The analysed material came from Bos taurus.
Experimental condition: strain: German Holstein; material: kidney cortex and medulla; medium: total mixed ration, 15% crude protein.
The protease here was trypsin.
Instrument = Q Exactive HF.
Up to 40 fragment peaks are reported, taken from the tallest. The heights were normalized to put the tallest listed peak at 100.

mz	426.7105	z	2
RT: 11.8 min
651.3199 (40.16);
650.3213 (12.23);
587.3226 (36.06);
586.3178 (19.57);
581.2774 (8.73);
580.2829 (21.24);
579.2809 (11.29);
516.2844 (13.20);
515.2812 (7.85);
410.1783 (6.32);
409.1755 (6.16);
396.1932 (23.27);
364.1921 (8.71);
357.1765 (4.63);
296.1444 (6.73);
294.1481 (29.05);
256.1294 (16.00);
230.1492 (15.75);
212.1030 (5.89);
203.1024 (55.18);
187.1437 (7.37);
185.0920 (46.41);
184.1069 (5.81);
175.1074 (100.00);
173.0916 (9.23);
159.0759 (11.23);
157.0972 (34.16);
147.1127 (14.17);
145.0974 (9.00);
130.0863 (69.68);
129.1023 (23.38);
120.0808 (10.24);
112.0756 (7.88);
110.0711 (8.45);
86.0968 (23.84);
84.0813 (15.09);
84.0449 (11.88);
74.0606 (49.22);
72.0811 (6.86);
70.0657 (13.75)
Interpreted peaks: 74.0606 = a1; 84.0813 = imm. K-NH3; 86.0968 = imm. L/I; 129.1023 = y1-H2O; 130.0863 = y1-NH3; 145.0974 = TA-CO internal; 147.1127 = y1; 173.0916 = TA internal; 175.1074 = a2; 185.0920 = b2-H2O; 203.1024 = b2; 230.1492 = y2-CH4SO; 256.1294 = b3-H2O; 294.1481 = y2; 357.1765 = AGLD internal; 409.1755 = y3; 515.2812 = y5-CH4SO; 579.2809 = y5; 586.3178 = y6-CH4SO; 650.3213 = y6
Possible peptides:
1) TTAGLDM[Oxidation]K [confident, 99%]
PTMs: oxidation on M7; Formula: C34H61N9O14S; Share of listed intensity explained: 65%; Bond coverage: 5 of 7; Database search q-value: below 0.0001; Organism: Bos taurus; Neutral mass: 851.406 Da; Order not fixed by the main ion series: G4-L5